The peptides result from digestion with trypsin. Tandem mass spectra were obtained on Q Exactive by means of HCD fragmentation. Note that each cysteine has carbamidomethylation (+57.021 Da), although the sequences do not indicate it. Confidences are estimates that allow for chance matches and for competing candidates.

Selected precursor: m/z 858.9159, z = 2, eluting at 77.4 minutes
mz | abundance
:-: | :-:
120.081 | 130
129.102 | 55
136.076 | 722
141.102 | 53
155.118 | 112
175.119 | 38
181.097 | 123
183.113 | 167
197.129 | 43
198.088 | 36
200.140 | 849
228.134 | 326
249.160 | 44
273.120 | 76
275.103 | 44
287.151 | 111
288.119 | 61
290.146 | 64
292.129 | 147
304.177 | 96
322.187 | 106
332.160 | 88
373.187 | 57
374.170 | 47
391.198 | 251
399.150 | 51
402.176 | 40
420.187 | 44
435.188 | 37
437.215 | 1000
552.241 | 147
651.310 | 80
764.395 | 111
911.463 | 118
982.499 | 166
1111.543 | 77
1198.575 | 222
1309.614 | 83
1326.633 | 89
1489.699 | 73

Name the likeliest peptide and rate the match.
NLYQSEAFLVDFRD (0.99)

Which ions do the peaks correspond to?
290.146: y2
437.215: y3
552.241: y4
651.310: y5
764.395: y6
911.463: y7
982.499: y8
1111.543: y9
1198.575: y10
1326.633: y11
1489.699: y12
228.134: b2
391.198: b3
273.120: y2-NH3
420.187: y3-NH3
1309.614: y11-NH3
373.187: b3-H2O
374.170: b3-NH3
200.140: a2
288.119: int SEA
292.129: int YQ
304.177: int FR
435.188: int SEAF
120.081: imm. F
136.076: imm. Y